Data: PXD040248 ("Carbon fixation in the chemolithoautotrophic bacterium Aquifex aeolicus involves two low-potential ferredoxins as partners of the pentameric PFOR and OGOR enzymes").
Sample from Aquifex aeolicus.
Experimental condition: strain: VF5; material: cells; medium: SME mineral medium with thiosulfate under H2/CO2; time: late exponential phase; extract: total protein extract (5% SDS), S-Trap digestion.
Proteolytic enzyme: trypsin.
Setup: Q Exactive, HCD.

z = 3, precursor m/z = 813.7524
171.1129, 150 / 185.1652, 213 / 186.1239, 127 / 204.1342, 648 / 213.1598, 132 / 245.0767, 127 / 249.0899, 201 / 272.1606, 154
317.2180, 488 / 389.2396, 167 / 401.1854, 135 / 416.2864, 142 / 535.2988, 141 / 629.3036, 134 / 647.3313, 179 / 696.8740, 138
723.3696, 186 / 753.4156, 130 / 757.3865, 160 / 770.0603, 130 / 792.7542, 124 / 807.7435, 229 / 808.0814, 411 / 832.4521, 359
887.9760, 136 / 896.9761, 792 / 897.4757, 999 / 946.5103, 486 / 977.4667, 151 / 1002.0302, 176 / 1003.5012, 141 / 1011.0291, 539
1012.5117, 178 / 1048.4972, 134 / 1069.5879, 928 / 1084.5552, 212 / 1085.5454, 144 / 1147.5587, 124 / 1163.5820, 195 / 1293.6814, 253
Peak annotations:
* 171.11 = b2
* 185.17 = int(LV-CO)
* 186.12 = y2-H2O
* 204.13 = y2
* 213.16 = int(LV)
* 249.09 = int(TM(ox))
* 272.16 = b3
* 317.22 = y3
* 401.19 = b4-H2O
* 416.29 = y4
* 535.30 = y11++
* 696.87 = y14++
* 723.37 = y21+++
* 753.42 = y15++
* 807.74 = precursor-H2O+++
* 808.08 = precursor-NH3+++
* 832.45 = y17++
* 887.98 = y18-H2O++
* 896.98 = y18++
* 897.48 = y18++ 13C
* 946.51 = y19++
* 1002.03 = y20-H2O++
* 1011.03 = y20++
* 1069.59 = y11
* 1084.56 = y21++
* 1163.58 = y23++
* 1293.68 = y13
Plausible peptides:
* IGTM(ox)EVESALVSHPDVAEAAVIGK [confident]
Mass error: -0.4 ppm | Cleavages seen: 14 of 23 | Species: Aquifex aeolicus | Measured neutral mass: 2438.235 Da | Order not shown by the fragments: S8-A9, S12-H13, P14-A20, G23-K24